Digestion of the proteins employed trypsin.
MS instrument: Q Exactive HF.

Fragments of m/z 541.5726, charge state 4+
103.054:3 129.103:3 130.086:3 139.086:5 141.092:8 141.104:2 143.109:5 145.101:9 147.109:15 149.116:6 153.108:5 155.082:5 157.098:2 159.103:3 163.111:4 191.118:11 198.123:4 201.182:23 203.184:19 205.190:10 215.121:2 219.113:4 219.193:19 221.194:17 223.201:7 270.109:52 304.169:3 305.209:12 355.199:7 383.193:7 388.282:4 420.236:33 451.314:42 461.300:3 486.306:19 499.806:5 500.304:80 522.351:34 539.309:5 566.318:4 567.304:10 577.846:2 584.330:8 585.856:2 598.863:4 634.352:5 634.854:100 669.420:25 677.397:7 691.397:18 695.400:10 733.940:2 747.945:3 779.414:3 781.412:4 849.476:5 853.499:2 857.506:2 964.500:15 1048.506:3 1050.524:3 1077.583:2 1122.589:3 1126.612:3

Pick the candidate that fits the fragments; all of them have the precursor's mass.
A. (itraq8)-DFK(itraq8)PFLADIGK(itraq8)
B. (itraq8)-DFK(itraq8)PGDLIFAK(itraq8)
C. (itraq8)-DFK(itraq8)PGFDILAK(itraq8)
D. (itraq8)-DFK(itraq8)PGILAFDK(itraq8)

Option B. Matched b and y ions stand at 4 for A, 9 for B, 5 for C and 4 for D.

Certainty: high, 90%
Peak assignments:
| m/z | ion |
|---|---|
| 155.082 | int. PG |
| 191.118 | int. FA-28 |
| 219.113 | int. FA |
| 270.109 | int. PGD |
| 305.209 | whole tag |
| 383.193 | int. PGDL |
| 420.236 | b1 |
| 451.314 | y1 |
| 500.304 | b3^2 |
| 522.351 | y2 |
| 539.309 | a2 |
| 567.304 | b2 |
| 634.854 | b6^2 |
| 669.420 | y3 |
| 691.397 | b7^2 |
| 747.945 | b8^2 |